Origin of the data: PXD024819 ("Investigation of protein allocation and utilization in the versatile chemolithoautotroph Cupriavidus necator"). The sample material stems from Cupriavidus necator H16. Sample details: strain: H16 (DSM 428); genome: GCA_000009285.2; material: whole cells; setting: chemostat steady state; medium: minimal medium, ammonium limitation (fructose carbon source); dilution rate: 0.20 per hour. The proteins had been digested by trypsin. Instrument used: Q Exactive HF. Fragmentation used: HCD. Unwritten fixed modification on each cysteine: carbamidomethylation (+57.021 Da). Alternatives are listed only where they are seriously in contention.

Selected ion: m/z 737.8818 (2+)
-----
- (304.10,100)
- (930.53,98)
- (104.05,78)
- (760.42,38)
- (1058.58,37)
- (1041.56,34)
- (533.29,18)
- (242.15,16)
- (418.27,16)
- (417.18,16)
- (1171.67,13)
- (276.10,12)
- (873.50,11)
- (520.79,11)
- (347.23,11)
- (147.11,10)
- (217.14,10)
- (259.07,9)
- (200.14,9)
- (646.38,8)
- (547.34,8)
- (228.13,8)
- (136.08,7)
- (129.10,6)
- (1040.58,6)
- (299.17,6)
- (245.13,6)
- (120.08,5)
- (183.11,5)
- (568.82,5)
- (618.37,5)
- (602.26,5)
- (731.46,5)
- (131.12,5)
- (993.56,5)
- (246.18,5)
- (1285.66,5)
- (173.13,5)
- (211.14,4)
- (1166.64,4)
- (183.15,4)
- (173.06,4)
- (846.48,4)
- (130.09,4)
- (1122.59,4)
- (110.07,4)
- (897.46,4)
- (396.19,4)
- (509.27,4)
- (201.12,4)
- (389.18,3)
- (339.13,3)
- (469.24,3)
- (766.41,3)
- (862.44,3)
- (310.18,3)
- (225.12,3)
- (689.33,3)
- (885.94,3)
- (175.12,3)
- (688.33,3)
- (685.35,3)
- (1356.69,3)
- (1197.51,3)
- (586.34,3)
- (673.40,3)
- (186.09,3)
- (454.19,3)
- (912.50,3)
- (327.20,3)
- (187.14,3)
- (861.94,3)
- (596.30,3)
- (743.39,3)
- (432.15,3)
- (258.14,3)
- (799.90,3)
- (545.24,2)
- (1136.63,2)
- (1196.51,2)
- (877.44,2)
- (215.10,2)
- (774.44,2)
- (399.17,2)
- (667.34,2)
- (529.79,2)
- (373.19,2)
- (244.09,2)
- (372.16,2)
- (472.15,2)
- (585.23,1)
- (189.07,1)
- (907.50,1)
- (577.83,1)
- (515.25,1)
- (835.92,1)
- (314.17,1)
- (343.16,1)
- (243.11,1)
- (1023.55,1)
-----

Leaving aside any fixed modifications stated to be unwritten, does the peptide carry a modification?
No, none.

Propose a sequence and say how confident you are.
DGMLQGINIDATVK
P(correct): 99%
Also possible: none

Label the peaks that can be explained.
y1 (147.11); y2 (246.18); y3 (347.23); y4 (418.27); y5 (533.29); y6 (646.38); y7 (760.42); y8 (873.50); y9 (930.53); y10 (1058.58); y10(2+) (529.79); y11 (1171.67); y11(2+) (586.34); b2 (173.06); b3 (304.10); b4 (417.18); b5 (545.24); b6 (602.26); y1-18 (129.10); y1-17 (130.09); y7-17 (743.39); y10-18 (1040.58); y10-17 (1041.56); y10-18(2+) (520.79); y11-17(2+) (577.83); b4-18 (399.17); b6-17 (585.23); a3 (276.10); a4 (389.18); internal-TV-28 (173.13); internal-TV-18 (183.11); internal-QG (186.09); internal-GM (189.07); internal-TV (201.12); internal-ML-28 (217.14); internal-LQ (242.15); internal-ML (245.13); internal-LQG (299.17); internal-NID (343.16); internal-MLQ (373.19); imm. M (104.05)
Probably co-isolated: QVVLTAGGQAYEFDIAPFRK (3+, m/z 737.39): b2 (228.13); b3 (327.20); y4 (547.34); y5 (618.37); y6 (731.46); y7 (846.48); y8 (993.56); y9 (1122.59); y10 (1285.66); y11 (1356.69)